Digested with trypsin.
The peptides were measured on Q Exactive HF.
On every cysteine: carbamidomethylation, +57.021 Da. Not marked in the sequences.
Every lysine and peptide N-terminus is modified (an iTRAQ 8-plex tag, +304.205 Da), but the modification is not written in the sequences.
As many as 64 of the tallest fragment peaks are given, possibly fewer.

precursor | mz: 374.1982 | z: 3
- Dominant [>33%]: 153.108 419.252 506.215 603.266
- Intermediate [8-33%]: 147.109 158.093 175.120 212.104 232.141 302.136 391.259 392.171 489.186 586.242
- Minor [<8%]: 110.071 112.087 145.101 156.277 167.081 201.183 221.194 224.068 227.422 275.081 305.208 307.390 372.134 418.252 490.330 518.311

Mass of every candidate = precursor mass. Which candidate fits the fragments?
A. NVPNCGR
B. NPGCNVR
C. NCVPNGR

Option A.

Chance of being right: 0.99
Matched peaks: imm. R-NH3 = 112.087, y1-NH3 = 158.093, y1 = 175.120, internal-PN = 212.104, y2 = 232.141, internal-NC = 275.081, y5(2+) = 302.136, internal-PNC = 372.134, a1 = 391.259, y3 = 392.171, b1 = 419.252, y4-NH3 = 489.186, a2 = 490.330, y4 = 506.215, y5-NH3 = 586.242, y5 = 603.266